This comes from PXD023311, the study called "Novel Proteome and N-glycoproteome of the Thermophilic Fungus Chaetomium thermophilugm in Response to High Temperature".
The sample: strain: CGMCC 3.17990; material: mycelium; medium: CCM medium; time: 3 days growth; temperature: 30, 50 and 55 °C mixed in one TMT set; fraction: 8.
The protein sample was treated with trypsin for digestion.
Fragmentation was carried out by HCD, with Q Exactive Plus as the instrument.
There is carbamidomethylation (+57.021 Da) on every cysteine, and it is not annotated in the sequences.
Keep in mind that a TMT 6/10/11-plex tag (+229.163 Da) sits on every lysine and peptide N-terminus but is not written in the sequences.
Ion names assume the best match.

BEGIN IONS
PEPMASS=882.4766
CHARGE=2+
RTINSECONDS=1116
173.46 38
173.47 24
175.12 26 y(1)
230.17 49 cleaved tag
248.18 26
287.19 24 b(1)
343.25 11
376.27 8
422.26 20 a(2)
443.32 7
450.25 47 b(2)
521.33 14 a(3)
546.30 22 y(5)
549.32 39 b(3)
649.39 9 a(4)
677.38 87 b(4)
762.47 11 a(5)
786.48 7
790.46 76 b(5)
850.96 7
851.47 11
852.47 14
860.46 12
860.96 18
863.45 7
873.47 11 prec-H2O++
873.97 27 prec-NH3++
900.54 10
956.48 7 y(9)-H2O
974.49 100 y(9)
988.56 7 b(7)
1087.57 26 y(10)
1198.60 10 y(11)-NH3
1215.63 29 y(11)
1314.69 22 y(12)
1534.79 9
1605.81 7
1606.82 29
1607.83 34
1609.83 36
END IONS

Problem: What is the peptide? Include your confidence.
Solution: {"GYVQLPTTETQAAR": 0.99}

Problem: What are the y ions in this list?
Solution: y1, y5, y9, y10, y11 and y12.

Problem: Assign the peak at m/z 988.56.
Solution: Identity of m/z 988.56: b(7) - the first 7 residues (GYVQLPT), charge 1+.

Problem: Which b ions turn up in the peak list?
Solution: b1, b2, b3, b4, b5 and b7.

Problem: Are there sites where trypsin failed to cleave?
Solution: No missed sites.